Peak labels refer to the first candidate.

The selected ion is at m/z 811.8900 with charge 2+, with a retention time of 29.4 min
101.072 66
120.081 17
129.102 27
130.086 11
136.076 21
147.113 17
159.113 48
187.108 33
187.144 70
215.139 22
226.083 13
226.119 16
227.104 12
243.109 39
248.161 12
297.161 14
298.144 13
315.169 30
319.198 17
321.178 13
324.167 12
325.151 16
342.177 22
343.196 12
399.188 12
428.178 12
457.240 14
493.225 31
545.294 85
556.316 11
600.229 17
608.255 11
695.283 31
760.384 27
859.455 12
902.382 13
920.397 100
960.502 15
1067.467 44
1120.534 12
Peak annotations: 147.113: y1 +K, 321.178: y3 +SS, 493.225: y5 +GD, 608.255: y6 +D, 695.283: y7 +S, 920.397: y9 +PQ, 1067.467: y10 +F, 215.139: b2 +TI, 343.196: b3 +Q, 457.240: b4 +N, 556.316: b5 +V, 129.102: y1-H2O, 130.086: y1-NH3, 902.382: y9-H2O, 187.144: a2, 226.119: internal PQ, 243.109: internal QN, 342.177: internal QNV, 428.178: internal PQSD, 600.229: internal PQSDGD, 101.072: immonium Q, 120.081: immonium F
Match: TIQNVFPQSDGDSSK
Match probability: 99%
Mods: none; Elemental formula: C68H107N19O27; Bonds covered: 10 of 14; Taxon: Homo sapiens

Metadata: The sample originates from Homo sapiens. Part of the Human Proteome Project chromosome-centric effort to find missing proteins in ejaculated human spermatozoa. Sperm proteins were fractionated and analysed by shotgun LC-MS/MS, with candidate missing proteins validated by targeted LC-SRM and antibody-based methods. Experimental condition: material: ejaculated spermatozoa. Fragmented by HCD.